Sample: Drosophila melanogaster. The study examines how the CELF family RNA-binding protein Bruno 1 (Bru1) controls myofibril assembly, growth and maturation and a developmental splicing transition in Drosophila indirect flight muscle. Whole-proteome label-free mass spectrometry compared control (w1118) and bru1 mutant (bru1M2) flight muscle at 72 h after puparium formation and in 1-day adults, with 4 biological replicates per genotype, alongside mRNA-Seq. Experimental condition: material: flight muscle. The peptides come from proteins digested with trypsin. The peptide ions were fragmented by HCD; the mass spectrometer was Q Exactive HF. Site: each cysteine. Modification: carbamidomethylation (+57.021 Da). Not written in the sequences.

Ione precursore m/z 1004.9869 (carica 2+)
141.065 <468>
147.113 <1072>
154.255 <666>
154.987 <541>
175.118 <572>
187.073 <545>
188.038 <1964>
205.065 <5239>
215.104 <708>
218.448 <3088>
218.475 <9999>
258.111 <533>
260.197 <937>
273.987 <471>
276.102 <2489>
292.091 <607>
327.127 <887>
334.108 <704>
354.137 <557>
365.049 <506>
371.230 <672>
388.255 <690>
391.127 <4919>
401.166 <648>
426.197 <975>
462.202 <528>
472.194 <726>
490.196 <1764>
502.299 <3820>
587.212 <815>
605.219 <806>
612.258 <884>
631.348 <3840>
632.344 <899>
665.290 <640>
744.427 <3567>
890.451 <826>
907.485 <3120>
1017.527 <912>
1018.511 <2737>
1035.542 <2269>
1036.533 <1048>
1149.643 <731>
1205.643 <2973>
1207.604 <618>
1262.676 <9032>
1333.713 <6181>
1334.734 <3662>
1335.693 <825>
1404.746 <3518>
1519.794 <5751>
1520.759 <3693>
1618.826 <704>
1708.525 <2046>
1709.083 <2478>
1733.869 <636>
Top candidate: GM(+15.99)ADVDAAGGIQYLENQLK
Confidence: confident, 99%
Mods: oxidation on M2
Chemical formula: C85H137N23O31S
Error: +1.0 ppm
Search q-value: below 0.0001
Stretches of unproven order: G1-M2, G10-I11
Annotation: {"147.113": "y1", "260.197": "y2", "388.255": "y3", "502.299": "y4", "631.348": "y5", "744.427": "y6", "907.485": "y7", "1035.542": "y8", "1205.643": "y10", "1262.676": "y11", "1333.713": "y12", "1404.746": "y13", "1519.794": "y14", "1618.826": "y15", "1733.869": "y16", "205.065": "b2", "276.102": "b3", "391.127": "b4", "490.196": "b5", "605.219": "b6", "371.230": "y3-NH3", "890.451": "y7-NH3", "1017.527": "y8-H2O", "1018.511": "y8-NH3", "141.065": "b2-CH4SO", "426.197": "b5-CH4SO", "472.194": "b5-H2O", "587.212": "b6-H2O", "462.202": "a5", "187.073": "internal-AD", "215.104": "internal-DV", "334.108": "internal-M(+15.99)AD", "401.166": "internal-ADVD"}